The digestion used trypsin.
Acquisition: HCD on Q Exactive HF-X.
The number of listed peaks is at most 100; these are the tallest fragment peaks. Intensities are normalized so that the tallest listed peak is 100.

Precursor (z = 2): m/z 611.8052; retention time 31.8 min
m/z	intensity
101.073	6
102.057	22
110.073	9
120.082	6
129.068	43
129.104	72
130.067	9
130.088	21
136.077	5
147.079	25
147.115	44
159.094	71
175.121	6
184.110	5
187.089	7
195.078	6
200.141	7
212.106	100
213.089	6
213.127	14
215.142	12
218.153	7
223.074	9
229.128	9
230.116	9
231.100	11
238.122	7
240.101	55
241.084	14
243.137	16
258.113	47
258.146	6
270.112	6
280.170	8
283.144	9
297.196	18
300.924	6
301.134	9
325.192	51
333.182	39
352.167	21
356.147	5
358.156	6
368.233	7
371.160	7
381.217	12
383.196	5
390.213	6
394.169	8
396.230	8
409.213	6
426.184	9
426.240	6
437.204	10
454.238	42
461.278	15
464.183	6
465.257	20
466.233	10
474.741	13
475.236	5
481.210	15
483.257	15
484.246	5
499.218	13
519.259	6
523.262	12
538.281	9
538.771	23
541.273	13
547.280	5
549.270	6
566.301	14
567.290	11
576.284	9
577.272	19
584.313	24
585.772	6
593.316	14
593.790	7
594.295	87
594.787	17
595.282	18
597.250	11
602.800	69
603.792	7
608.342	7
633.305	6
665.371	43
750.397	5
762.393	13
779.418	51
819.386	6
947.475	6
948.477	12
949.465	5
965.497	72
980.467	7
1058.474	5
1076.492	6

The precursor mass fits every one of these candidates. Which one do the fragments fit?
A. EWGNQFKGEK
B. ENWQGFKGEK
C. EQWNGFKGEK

Option C: EQWNGFKGEK.

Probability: 99%
Labelled peaks: {"Imm-Q": 101.073, "a1": 102.057, "Imm-F": 120.082, "y1-H2O": 129.104, "y1-NH3": 130.088, "y1": 147.115, "Imm-W": 159.094, "a2": 230.116, "b2-H2O": 240.101, "b2-NH3": 241.084, "b2": 258.113, "y2-H2O": 258.146, "y3": 333.182, "internal WNG": 358.156, "y7²⁺": 390.213, "b3-H2O": 426.184, "b7-NH3²⁺": 437.204, "y4": 461.278, "y8-NH3²⁺": 474.741, "y8²⁺": 483.257, "y9-H2O²⁺": 538.281, "y9-NH3²⁺": 538.771, "y9²⁺": 547.280, "b5-H2O": 597.250, "precursor-H2O²⁺": 602.800, "y5": 608.342, "y6": 665.371, "y7-NH3": 762.393, "y7": 779.418, "y8-NH3": 948.477, "y8": 965.497, "b9-H2O": 1058.474, "b9": 1076.492}